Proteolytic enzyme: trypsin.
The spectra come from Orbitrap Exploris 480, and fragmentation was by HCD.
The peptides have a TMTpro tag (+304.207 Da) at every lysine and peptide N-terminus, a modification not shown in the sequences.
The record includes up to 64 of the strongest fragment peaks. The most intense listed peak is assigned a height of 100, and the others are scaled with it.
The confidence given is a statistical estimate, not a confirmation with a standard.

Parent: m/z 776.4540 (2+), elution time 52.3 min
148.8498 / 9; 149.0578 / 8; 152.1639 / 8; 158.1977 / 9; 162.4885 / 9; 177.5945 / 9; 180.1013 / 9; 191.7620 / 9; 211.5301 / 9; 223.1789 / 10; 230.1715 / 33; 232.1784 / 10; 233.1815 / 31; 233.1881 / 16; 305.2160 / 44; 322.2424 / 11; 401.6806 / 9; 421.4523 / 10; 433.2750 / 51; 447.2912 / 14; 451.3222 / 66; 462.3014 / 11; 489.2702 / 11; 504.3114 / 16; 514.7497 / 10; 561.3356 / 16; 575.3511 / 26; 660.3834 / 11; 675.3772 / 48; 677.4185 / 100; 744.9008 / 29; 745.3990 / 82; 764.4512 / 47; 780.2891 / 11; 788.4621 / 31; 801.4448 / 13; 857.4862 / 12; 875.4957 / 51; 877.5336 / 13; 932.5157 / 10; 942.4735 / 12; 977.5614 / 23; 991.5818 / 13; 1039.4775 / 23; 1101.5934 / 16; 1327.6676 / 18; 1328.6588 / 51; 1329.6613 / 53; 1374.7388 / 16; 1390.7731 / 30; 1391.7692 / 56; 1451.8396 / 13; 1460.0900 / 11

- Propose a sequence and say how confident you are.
  QQNLSPEK
Confidence: secure

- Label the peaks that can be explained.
  305.22: cleaved tag, 433.28: b1, 451.32: y1, 561.34: b2, 675.38: b3, 677.42: y3, 764.45: y4, 788.46: b4, 857.49: b5-H2O, 875.50: b5, 877.53: y5, 991.58: y6, 1101.59: b7

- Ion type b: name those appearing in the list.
  b1, b2, b3, b4, b5 and b7.

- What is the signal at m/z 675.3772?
  The ion observed at m/z 675.3772 is b3. It represents the first 3 residues (QQN), charge 1+.